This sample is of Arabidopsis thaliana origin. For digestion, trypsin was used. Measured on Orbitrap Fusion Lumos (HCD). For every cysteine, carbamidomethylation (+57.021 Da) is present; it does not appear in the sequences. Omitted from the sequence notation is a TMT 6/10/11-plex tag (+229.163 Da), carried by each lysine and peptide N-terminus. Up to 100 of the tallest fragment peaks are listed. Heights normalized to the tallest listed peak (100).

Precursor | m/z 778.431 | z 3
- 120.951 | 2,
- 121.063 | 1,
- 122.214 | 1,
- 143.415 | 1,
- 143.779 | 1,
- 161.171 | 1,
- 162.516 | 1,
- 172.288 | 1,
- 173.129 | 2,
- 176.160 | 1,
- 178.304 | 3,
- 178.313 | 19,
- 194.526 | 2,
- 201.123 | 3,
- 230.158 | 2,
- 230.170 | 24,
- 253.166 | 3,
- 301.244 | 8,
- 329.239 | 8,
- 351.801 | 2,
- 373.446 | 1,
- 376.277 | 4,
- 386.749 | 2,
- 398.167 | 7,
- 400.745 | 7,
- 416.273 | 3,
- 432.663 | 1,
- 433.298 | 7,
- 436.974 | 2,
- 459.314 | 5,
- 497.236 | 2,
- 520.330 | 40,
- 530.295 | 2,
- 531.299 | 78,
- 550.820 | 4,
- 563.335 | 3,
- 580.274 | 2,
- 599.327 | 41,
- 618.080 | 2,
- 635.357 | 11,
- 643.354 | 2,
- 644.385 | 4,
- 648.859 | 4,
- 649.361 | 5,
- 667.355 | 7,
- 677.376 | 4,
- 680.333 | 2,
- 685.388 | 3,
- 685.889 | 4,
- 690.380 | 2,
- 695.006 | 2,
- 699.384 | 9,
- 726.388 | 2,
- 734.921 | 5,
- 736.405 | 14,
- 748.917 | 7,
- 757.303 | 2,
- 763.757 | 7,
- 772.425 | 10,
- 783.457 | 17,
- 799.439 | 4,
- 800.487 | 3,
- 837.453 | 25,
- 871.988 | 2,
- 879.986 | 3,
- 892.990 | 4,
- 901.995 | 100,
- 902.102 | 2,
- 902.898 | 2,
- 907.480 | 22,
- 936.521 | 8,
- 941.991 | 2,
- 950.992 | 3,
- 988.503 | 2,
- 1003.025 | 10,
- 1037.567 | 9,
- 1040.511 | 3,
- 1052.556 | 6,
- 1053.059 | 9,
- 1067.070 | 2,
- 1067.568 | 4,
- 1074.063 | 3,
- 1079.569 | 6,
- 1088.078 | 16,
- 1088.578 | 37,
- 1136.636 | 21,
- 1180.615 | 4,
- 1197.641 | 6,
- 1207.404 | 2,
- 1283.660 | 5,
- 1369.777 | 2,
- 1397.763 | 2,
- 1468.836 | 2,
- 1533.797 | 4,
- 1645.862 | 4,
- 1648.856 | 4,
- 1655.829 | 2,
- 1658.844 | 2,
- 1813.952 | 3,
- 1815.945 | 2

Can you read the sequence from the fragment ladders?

For the precursor at m/z 778.431 in charge state 3+, the neutral mass is 2332.271 Da.

y series, reading in from the C-terminus, initial value water plus a proton (19.018):
y1 376.277: +357.259 = K(+229.16)
y2 433.298: +57.021 = G
y3 520.330: +87.032 = S
y4 635.357: +115.027 = D
y5 736.405: +101.048 = T
y6 837.453: +101.048 = T
y7 936.521: +99.068 = V
y8 1037.567: +101.046 = T
y9 1136.636: +99.069 = V
y? 1533.797: +397.161 = a gap, left open
Subtract the last y ion from the whole peptide (MH+): 799.48 = a gap, left open

b series, N-terminal end first, starting from the mass of a proton (1.007):
b1 329.239: +328.232 = V with the terminal +229.16
b2 416.273: +87.034 = S
b3 531.299: +115.026 = D
b4 644.385: +113.086 = L/I
b5 800.487: +156.102 = R
b? 1197.641: +397.154 = a gap, left open
b? 1397.763: +200.122 = possibly L/I + S, or T + V
b? 1813.952: +416.189 = a gap, left open
MH+ - H2O - last b ion: 501.32 = a gap, left open

Sequence with mass gaps: VSDLR[397.154 Da]VTVTTDSGK. L stands for leucine or isoleucine, which have the same mass.

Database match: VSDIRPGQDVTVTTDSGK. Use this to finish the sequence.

Gap 397.154 -> PGQD (397.160)
Whole peptide: calculated 2332.264 Da, measured 2332.271.

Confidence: very strong, 99%
Matched peaks:
  173.129 int VT-28
  201.123 int VT
  230.170 tag ion
  301.244 a1
  329.239 b1
  376.277 y1
  398.167 int PGQD
  400.745 b5^2
  416.273 b2
  433.298 y2
  497.236 int PGQDV
  520.330 y3
  531.299 b3
  599.327 b9^2
  635.357 y4
  644.385 b4
  648.859 b10^2
  649.361 b10^2 isotope
  690.380 b11-18^2
  699.384 b11^2
  736.405 y5
  748.917 b12^2
  772.425 parent-18^3
  783.457 b5-17
  799.439 b13^2
  800.487 b5
  837.453 y6
  892.990 y15-18^2
  901.995 y15^2
  907.480 b15^2
  936.521 y7
  941.991 b16-18^2
  950.992 b16^2
  1003.025 y17^2
  1037.567 y8
  1136.636 y9
  1180.615 b9-17
  1197.641 b9
  1397.763 b11
  1533.797 y13
  1813.952 b15